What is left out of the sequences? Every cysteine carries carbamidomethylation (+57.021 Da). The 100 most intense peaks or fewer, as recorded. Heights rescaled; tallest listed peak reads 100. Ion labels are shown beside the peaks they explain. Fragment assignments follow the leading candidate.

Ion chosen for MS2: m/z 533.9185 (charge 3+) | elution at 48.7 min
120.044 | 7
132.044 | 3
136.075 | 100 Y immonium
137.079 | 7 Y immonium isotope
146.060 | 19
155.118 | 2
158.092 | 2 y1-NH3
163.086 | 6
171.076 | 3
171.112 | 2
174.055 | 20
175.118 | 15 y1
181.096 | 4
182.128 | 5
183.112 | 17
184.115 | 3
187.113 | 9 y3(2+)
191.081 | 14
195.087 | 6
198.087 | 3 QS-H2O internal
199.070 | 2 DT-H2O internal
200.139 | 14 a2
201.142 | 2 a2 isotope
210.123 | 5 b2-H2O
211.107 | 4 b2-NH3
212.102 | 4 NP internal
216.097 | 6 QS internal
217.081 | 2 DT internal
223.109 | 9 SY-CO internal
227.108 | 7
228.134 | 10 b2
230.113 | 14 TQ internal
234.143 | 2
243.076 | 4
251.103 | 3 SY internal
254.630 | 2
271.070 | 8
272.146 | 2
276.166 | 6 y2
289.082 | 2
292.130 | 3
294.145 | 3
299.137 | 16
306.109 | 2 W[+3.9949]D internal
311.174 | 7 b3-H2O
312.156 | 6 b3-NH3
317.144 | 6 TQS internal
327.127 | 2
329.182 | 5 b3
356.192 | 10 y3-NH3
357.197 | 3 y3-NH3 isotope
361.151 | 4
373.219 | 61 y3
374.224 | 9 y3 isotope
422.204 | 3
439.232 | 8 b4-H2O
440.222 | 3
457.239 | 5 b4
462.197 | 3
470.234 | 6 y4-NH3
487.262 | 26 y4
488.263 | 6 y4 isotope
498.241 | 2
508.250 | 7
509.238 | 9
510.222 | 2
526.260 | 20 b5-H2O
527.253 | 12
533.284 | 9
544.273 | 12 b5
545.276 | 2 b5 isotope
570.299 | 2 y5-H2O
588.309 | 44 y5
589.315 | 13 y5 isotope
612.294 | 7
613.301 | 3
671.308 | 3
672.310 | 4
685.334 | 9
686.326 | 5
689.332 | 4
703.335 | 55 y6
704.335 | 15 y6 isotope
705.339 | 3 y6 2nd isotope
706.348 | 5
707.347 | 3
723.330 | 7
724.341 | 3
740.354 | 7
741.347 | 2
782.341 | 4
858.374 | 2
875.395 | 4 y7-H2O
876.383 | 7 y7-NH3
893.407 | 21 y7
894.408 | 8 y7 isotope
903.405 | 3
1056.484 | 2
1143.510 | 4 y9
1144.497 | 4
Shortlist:
#1 QVTQSYW[+3.9949]DTNPTR [strong]
Molecular formula: C68H102N20O25; Intensity explained: 67%; Backbone bonds with an ion: 11 of 12; Protein: Thrombospondin-1 (THBS1, P07996); Protein positions: 1042-1054; Neutral mass: 1598.734 Da; Stretches of unproven order: Q1-V2

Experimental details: Source species: Homo sapiens. The digesting enzyme was trypsin. Instrument: LTQ Orbitrap Elite, HCD.